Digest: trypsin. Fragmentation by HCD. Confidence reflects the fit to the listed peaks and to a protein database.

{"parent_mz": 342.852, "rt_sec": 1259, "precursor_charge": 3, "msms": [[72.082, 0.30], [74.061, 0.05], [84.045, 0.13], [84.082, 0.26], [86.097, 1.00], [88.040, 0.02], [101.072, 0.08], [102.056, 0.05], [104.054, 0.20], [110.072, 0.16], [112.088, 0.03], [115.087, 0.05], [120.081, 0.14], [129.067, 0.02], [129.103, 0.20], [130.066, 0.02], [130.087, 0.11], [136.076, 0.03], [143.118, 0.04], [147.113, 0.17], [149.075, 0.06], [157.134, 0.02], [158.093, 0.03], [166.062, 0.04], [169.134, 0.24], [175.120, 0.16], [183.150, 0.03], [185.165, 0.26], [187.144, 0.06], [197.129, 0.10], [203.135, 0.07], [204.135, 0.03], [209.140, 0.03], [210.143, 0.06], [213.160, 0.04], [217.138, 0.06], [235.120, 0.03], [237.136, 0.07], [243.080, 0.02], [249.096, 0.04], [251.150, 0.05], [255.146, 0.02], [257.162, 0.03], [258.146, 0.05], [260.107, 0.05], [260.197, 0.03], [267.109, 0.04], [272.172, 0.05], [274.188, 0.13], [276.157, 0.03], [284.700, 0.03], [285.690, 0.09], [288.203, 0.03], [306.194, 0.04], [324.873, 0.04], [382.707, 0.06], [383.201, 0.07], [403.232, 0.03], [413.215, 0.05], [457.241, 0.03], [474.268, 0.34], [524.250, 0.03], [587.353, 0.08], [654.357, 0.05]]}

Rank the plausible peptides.
LMQLQHEK
Posterior probability: 0.95

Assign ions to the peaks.
74.061,y1²⁺
84.045,E-H2O immonium
84.082,K-NH3 immonium
86.097,L/I immonium
101.072,Q immonium
102.056,E immonium
104.054,M immonium
110.072,H immonium
129.103,y1-H2O
130.066,y2-NH3²⁺
130.087,y1-NH3
147.113,y1
217.138,a2
258.146,y2-H2O
276.157,y2
382.707,y6-H2O²⁺
383.201,y6-NH3²⁺
413.215,y3
524.250,y4-NH3
654.357,y5

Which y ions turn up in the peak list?
y1, y2, y3 and y5.

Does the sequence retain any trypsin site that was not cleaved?
No.